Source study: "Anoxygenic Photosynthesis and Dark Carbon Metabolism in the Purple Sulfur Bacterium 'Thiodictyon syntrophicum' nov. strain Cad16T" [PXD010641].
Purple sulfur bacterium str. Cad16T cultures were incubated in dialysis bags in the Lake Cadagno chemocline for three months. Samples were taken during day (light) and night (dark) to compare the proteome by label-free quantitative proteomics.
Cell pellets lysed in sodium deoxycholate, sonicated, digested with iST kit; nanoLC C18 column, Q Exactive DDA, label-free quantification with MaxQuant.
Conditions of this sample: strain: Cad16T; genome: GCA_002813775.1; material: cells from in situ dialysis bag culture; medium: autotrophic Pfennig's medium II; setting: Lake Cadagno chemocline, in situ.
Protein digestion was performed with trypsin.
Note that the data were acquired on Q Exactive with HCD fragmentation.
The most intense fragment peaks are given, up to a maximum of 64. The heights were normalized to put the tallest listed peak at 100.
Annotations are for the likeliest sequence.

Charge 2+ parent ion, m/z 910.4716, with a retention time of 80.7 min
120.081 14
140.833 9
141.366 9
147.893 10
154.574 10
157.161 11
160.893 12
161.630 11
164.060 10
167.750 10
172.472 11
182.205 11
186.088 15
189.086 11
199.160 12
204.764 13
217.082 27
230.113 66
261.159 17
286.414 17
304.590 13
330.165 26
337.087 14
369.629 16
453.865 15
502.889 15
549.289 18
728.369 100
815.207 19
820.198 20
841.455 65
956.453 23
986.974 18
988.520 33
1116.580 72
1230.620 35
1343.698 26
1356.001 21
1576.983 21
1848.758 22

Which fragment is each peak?
120.081 -> F immonium, 189.086 -> a2, 217.082 -> b2, 261.159 -> internal IF, 330.165 -> b3, 728.369 -> y6, 841.455 -> y7, 988.520 -> y8, 1116.580 -> y10, 1230.620 -> y11, 1343.698 -> y12

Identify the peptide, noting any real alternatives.
SEIFLNGAFLPQEQAR - high, 99%

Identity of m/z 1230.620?
What appears at m/z 1230.620 is y11, namely the last 11 residues (NGAFLPQEQAR), charge 1+.